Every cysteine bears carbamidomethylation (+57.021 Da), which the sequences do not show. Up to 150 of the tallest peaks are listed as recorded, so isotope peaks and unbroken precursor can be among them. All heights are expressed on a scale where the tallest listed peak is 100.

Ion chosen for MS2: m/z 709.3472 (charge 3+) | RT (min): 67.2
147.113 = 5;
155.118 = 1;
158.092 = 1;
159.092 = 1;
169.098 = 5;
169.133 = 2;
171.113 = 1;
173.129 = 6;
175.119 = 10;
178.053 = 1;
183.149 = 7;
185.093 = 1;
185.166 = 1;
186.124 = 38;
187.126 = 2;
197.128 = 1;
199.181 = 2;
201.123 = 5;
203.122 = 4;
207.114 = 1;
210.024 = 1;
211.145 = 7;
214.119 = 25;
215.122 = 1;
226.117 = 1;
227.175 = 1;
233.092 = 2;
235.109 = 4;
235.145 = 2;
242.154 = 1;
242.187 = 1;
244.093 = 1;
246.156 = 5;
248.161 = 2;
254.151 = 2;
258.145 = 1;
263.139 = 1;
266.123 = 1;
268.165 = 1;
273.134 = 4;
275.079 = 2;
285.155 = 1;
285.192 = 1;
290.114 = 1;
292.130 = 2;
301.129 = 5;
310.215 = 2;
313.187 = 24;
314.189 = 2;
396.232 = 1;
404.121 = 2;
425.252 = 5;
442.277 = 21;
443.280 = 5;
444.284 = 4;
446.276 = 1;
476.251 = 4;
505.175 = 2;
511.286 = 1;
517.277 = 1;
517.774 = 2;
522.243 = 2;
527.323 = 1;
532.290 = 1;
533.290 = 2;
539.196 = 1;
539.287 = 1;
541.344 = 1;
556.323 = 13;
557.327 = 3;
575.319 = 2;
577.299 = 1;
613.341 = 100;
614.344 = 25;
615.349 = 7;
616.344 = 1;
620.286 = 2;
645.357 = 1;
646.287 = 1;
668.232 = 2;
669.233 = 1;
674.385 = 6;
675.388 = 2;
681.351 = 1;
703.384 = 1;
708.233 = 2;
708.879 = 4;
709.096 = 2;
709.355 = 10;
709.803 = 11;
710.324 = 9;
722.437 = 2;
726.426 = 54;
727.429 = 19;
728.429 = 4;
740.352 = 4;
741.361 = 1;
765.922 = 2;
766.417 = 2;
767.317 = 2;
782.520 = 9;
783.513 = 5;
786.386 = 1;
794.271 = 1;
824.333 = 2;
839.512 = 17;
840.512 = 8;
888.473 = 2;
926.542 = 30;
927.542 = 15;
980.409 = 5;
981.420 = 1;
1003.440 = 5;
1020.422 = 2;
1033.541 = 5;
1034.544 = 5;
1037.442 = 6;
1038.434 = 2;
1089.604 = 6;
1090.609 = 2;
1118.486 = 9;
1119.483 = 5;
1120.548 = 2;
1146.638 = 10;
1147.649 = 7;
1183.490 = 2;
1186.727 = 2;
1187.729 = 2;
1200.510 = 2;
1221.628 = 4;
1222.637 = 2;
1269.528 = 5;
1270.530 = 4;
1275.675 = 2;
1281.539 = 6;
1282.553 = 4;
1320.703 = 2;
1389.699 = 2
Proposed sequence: NVVYTCNEGYSLIGNPVAR - high, 99%
Modified residues: only the fixed ones | Elemental formula: C92H144N26O30S | Calculated mass: 2125.0262 Da | Precursor error: -3.0 ppm | Bond coverage: 16 of 18 | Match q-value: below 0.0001 | Protein's organism: Homo sapiens | Stretches of unproven order: N1-V2, P16-V17
Matched peaks: 175.119 y1, 246.156 y2, 442.277 y4, 556.323 y5, 613.341 y6, 726.426 y7, 839.512 y8, 926.542 y9, 1089.604 y10, 1146.638 y11, 1275.675 y12, 1389.699 y13, 214.119 b2, 313.187 b3, 476.251 b4, 577.299 b5, 980.409 b8, 1037.442 b9, 1200.510 b10, 158.092 y1-NH3, 425.252 y4-NH3, 539.287 y5-NH3, 1269.528 b11-H2O, 186.124 a2, 285.192 a3, 169.133 int. PV-CO, 171.113 int. IG, 173.129 int. SL-CO, 197.128 int. PV, 199.181 int. LI-CO, 201.123 int. SL, 227.175 int. LI, 235.145 int. VY-CO, 244.093 int. NE, 263.139 int. VY, 268.165 int. PVA, 275.079 int. CN, 285.155 int. IGN, 404.121 int. CNE, 505.175 int. TCNE, 539.196 int. YTCN, 187.126 a2 13C, 215.122 b2 13C, 314.189 b3 13C, 443.280 y4 13C, 557.327 y5 13C, 614.344 y6 13C, 615.349 y6 13C2, 727.429 y7 13C, 728.429 y7 13C2, 840.512 y8 13C, 927.542 y9 13C, 981.420 b8 13C, 1090.609 y10 13C, 1147.649 y11 13C, 1270.530 b11-H2O 13C

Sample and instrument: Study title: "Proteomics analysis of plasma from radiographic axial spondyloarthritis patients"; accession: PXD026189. The sample comes from Homo sapiens. Recorded for this sample: material: depleted plasma; treatment: adalimumab; clinical group: axial spondyloarthritis, non-responder. Digest: trypsin. Instrument | Q Exactive HF.